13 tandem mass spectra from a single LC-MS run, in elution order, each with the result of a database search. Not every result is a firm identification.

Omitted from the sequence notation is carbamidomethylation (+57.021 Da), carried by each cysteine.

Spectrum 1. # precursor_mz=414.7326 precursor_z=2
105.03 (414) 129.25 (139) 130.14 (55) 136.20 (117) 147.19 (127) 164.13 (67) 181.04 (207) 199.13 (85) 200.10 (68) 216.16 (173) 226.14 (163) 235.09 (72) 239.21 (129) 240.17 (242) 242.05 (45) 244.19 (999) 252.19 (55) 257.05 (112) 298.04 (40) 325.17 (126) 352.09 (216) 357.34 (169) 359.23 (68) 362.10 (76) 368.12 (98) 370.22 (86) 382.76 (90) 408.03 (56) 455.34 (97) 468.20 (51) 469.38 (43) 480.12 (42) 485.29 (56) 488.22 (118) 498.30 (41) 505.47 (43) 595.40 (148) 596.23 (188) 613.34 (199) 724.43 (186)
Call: SQQQLPK
Estimated probability: 95%
Runners-up: none found
Explained peaks: 147.19 [y1+]; 244.19 [y2+]; 357.34 [y3+]; 485.29 [y4+]; 613.34 [y5+]; 216.16 [b2+]; 129.25 [y1-H2O+]; 226.14 [y2-H2O+]; 595.40 [y5-H2O+]; 724.43 [y6-NH3+]; 199.13 [b2-NH3+]; 455.34 [b4-NH3+]

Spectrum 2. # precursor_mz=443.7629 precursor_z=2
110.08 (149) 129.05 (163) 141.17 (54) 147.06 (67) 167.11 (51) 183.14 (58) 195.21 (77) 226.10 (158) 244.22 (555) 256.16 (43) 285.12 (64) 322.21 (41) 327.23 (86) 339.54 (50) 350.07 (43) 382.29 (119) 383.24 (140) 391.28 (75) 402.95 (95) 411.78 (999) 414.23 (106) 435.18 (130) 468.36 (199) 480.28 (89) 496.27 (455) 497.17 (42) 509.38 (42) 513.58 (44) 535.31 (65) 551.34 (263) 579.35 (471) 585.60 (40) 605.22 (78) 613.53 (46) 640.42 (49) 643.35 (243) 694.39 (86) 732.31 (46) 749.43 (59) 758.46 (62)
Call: unidentified

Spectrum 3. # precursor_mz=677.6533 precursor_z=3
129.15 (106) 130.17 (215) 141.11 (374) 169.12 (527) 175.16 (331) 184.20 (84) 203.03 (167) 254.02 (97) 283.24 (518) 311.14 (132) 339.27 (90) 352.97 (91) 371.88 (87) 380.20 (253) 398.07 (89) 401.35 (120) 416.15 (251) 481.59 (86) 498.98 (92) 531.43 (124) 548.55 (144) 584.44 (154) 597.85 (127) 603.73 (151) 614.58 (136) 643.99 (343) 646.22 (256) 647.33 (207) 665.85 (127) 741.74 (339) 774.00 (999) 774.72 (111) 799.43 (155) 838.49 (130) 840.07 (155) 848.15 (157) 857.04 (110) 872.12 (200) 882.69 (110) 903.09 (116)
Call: TTPANPVGPSGGM[Oxidation]SDDDKIR
Estimated probability: 90%
Runners-up: none found
Explained peaks: 175.16 [y1+]; 416.15 [y3+]; 646.22 [y5+]; 774.00 [y15++]; 643.99 [y19+++]; 203.03 [b2+]; 872.12 [b18++]; 741.74 [b16-H2O++]; 799.43 [b17-H2O++]

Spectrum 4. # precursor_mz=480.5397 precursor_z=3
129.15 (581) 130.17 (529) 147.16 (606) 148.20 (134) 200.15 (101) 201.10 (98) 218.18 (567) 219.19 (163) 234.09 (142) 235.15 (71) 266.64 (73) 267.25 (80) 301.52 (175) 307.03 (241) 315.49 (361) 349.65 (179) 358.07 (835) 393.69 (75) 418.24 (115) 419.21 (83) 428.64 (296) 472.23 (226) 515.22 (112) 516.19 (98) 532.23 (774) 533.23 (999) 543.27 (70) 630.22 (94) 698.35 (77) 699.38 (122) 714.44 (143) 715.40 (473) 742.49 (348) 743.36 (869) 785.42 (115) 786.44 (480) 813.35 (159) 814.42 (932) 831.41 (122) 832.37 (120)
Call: unknown

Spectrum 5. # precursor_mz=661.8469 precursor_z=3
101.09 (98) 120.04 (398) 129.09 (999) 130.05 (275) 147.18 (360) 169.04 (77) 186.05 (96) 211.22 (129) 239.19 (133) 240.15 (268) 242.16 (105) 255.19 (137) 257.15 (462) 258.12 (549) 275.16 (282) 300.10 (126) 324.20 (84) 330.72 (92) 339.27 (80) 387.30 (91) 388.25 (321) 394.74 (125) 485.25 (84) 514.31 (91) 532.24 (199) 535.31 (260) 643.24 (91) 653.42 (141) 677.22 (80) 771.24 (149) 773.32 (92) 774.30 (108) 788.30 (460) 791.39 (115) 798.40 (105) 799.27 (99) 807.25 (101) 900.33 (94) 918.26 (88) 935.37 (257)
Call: none found

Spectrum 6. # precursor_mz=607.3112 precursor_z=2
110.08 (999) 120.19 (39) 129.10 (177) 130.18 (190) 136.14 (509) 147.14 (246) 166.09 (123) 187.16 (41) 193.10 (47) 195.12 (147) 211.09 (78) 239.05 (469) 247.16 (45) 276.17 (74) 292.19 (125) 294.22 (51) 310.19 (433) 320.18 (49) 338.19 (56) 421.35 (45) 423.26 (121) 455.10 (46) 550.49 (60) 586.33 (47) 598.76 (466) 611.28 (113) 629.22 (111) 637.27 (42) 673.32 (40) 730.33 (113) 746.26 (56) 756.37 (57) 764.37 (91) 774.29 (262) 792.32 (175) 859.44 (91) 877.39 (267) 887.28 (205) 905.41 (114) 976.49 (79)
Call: no peptide assigned

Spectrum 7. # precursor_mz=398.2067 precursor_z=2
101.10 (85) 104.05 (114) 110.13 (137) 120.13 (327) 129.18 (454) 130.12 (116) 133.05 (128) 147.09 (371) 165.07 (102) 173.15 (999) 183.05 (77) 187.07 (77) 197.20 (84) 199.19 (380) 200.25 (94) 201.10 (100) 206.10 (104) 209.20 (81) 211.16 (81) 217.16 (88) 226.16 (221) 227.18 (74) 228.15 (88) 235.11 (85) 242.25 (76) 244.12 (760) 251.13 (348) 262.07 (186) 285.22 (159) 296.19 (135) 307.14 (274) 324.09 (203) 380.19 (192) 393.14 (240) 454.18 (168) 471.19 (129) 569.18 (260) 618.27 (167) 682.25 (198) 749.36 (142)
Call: not identified

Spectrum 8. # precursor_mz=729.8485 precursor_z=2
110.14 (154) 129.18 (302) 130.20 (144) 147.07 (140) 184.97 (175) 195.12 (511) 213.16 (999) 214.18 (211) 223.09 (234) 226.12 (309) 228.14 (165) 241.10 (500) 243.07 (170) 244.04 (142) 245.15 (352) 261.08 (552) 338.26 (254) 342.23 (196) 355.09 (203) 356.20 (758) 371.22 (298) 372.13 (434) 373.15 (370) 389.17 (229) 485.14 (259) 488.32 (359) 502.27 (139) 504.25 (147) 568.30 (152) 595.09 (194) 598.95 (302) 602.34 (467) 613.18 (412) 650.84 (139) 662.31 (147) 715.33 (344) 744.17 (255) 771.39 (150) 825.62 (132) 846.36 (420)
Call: none found

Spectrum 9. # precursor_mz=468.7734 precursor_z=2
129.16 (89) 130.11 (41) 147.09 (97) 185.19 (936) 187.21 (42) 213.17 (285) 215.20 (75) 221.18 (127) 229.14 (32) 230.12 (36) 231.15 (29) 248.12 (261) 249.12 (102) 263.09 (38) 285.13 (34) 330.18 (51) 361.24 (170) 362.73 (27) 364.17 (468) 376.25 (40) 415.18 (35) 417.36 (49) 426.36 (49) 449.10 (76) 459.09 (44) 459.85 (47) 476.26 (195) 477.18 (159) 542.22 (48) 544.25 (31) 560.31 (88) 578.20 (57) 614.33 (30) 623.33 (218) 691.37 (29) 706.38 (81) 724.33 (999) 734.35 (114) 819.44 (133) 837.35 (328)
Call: VLTFDLTK
Estimated probability: 99%
Runners-up: none found
Explained peaks: 147.09 [y1+]; 248.12 [y2+]; 361.24 [y3+]; 476.26 [y4+]; 623.33 [y5+]; 724.33 [y6+]; 362.73 [y6++]; 837.35 [y7+]; 213.17 [b2+]; 129.16 [y1-H2O+]; 230.12 [y2-H2O+]; 706.38 [y6-H2O+]; 819.44 [y7-H2O+]; 185.19 [a2+]; 459.85 [precursor-H2O++]

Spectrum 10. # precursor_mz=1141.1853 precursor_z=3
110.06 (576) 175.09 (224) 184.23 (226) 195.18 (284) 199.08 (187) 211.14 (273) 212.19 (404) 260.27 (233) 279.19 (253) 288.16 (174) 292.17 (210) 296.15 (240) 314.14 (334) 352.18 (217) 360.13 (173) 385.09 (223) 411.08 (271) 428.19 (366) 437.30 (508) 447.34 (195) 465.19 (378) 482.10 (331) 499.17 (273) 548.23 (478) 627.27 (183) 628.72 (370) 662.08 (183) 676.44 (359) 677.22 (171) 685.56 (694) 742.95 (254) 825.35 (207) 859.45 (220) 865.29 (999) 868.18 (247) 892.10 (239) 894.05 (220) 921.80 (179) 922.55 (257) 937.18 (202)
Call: NPTDAYQLNYDM[Oxidation]HNPFDICAASYRPIYR
Estimated probability: 90%
Runners-up: none found
Explained peaks: 175.09 [y1+]; 548.23 [y4+]; 628.72 [y10++]; 685.56 [y11++]; 742.95 [y12++]; 865.29 [y14++]; 921.80 [y15++]; 212.19 [b2+]; 428.19 [b4+]; 499.17 [b5+]; 296.15 [b3-NH3+]; 411.08 [b4-NH3+]; 110.06 [imm. H]

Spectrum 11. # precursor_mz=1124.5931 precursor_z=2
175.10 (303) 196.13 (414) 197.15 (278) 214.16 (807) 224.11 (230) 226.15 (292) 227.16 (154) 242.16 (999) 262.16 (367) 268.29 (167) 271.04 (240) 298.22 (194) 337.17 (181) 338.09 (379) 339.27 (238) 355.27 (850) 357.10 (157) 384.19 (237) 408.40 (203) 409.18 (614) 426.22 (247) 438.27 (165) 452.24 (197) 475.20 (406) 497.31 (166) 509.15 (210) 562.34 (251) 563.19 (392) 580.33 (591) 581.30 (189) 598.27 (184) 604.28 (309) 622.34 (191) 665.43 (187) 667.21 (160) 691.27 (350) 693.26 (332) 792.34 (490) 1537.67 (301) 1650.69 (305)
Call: QLIAATISSQISGSVTSENVSR
Estimated probability: 99%
Runners-up: none found
Explained peaks: 175.10 [y1+]; 262.16 [y2+]; 475.20 [y4+]; 604.28 [y5+]; 691.27 [y6+]; 792.34 [y7+]; 1537.67 [y15+]; 1650.69 [y16+]; 242.16 [b2+]; 355.27 [b3+]; 426.22 [b4+]; 497.31 [b5+]; 598.27 [b6+]; 224.11 [b2-H2O+]; 337.17 [b3-H2O+]; 338.09 [b3-NH3+]; 409.18 [b4-NH3+]; 580.33 [b6-H2O+]; 214.16 [a2+]

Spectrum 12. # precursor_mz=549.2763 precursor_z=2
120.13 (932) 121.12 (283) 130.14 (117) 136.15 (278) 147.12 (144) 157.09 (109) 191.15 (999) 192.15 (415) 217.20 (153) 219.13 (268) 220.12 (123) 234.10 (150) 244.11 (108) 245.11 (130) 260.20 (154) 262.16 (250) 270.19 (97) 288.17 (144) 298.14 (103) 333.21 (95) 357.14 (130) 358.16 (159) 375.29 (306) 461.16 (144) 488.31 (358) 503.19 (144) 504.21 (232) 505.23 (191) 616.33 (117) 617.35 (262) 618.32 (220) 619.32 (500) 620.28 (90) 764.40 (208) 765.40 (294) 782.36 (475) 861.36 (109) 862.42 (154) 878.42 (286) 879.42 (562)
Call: EWYMIISR
Estimated probability: 95%
Runners-up: none found
Explained peaks: 262.16 [y2+]; 375.29 [y3+]; 488.31 [y4+]; 619.32 [y5+]; 782.36 [y6+]; 157.09 [y1-H2O+]; 244.11 [y2-H2O+]; 358.16 [y3-NH3+]; 764.40 [y6-H2O+]; 765.40 [y6-NH3+]; 298.14 [b2-H2O+]; 461.16 [b3-H2O+]; 288.17 [a2+]; 245.11 [y2-NH3+ or y4++]; 136.15 [imm. Y]; 620.28 [y5+ 13C]

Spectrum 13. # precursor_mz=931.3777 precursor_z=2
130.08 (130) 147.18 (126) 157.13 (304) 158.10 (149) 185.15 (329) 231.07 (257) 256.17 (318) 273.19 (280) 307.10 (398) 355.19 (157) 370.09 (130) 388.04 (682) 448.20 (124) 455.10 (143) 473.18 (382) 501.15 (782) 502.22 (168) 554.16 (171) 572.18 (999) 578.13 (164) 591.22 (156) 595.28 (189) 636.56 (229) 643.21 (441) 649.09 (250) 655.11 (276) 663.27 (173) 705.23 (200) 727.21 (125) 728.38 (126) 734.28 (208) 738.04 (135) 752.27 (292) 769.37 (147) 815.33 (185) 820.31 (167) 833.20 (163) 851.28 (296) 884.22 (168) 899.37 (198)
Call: none found

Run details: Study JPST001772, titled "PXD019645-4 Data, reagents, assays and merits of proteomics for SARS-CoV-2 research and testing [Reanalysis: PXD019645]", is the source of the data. Protein cleavage by trypsin. Spectrometer: Orbitrap Fusion Lumos. Fragment masses are of low resolution, good to about 0.5 m/z.